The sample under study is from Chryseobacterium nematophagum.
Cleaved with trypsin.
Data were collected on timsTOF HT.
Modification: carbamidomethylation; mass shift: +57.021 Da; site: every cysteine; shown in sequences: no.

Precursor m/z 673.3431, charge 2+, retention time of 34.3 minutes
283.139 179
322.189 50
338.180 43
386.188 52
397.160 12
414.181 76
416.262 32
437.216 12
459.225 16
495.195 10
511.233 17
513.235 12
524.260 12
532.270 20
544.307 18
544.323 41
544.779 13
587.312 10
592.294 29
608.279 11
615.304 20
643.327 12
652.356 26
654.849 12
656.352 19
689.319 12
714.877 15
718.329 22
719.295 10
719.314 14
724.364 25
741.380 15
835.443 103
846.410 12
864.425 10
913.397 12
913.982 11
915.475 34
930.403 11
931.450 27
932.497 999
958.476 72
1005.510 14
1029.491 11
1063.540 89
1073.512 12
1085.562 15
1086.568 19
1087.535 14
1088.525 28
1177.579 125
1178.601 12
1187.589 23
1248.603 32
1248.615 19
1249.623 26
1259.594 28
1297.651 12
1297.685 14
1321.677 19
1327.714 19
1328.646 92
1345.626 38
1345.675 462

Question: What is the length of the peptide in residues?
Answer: It has 12 residues.

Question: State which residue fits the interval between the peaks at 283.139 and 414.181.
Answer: They sit 131.042 apart, and that matches methionine (M) (residue mass 131.040).

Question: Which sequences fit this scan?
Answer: PANMPYQQVAAR
Estimated probability: 99%

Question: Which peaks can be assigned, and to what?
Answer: 283.139: b3, 386.188: a4, 397.160: b4-17, 414.181: b4, 416.262: y4, 511.233: b5, 532.270: y9(2+), 544.323: y5, 835.443: y7, 913.397: b8-17, 915.475: y8-17, 930.403: b8, 932.497: y8, 1029.491: b9, 1063.540: y9, 1177.579: y10, 1248.615: y11, 1249.623: y11 iso1, 1345.675: prec